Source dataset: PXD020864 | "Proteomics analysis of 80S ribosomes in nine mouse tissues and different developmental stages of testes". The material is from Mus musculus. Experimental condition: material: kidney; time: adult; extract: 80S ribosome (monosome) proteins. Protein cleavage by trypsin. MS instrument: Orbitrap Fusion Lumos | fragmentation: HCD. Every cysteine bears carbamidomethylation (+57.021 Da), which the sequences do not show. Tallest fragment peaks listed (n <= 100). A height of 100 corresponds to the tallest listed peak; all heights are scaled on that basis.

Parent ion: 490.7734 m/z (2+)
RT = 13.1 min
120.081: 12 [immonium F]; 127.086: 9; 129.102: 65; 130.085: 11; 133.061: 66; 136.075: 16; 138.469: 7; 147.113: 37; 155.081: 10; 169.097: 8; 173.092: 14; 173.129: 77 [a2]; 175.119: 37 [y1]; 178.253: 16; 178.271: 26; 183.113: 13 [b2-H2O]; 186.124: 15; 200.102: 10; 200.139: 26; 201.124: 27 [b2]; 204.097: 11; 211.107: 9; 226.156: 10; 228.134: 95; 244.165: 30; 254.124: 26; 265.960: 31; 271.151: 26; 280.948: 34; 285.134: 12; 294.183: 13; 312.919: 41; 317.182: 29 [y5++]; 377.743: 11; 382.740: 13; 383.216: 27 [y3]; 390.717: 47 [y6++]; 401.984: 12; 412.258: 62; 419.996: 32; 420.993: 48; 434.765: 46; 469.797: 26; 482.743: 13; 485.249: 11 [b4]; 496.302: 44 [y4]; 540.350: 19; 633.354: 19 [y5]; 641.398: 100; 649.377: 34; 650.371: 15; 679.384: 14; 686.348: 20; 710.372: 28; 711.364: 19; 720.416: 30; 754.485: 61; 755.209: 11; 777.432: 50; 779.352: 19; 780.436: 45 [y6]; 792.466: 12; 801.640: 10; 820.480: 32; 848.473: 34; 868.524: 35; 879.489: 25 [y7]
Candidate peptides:
  TVFHLAHR | 0.99
Molecular formula: C45H69N15O10; Backbone bonds with an ion: 6 of 7; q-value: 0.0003; Species: Mus musculus; Observed mass: 979.532 Da; Stretches of unproven order: A6-H7